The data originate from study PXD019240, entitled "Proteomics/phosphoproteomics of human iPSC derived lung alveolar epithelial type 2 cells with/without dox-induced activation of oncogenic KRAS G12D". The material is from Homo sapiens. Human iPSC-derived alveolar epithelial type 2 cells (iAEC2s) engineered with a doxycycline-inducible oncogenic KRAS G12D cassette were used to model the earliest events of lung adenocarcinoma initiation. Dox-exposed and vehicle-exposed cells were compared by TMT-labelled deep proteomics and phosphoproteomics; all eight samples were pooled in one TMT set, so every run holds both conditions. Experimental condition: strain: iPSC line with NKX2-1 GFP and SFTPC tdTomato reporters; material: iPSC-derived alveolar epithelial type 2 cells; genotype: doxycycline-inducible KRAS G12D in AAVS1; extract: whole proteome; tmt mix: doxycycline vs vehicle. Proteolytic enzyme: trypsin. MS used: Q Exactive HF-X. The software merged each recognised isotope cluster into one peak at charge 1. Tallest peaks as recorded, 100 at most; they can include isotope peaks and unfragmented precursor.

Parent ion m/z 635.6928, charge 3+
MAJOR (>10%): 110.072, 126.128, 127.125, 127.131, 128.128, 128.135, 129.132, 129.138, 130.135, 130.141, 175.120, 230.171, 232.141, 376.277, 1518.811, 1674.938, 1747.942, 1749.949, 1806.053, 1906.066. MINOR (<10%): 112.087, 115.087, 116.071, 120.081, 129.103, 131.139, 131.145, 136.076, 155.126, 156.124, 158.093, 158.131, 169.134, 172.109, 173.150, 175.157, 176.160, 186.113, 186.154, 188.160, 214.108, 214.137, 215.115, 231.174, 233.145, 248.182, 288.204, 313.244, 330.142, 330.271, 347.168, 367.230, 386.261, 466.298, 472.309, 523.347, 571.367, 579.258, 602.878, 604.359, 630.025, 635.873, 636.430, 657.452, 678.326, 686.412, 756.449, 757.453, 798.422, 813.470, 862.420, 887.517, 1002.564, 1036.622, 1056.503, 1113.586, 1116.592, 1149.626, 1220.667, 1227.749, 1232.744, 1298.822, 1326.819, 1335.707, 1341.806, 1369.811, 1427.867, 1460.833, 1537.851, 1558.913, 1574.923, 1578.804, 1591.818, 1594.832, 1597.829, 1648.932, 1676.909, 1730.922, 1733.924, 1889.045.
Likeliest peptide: (tmt)-IK(succ)NAGGK(tmt)VTMDGR
Confidence: 90%
Mods: a TMT 6/10/11-plex tag on the N-terminus, succinylation on K2 and a TMT 6/10/11-plex tag on K7
Elemental formula: C75[13C]8H143N21[15N]2O25S
Calculated mass: 1904.0555 Da
Precursor mass error: +0.5 ppm
Matched intensity: 64%
Backbone bonds with an ion: 10 of 12
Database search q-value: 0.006
Source protein: Protein phosphatase 1G (PPM1G, O15355)
Position in protein: 377-389
Species: Homo sapiens
Measured neutral mass: 1904.057 Da
What each peak is: 112.087 imm. R-NH3; 126.128 reporter ion; 127.125 reporter ion; 127.131 reporter ion; 128.128 reporter ion; 128.135 reporter ion; 129.132 reporter ion; 129.138 reporter ion; 130.135 reporter ion; 130.141 reporter ion; 131.139 reporter ion; 131.145 reporter ion; 158.093 y1-NH3; 175.120 y1; 215.115 y2-NH3; 230.171 tag ion; 231.174 tag ion isotope; 232.141 y2; 233.145 y2 isotope; 330.142 y3-NH3; 347.168 y3; 472.309 int. GGK(tmt); 571.367 b2; 579.258 y5; 630.025 prec-NH3³⁺; 678.326 y6; 756.449 b4; 813.470 b5; 1149.626 y9; 1220.667 y10; 1227.749 b7; 1298.822 a8; 1326.819 b8; 1427.867 b9; 1558.913 b10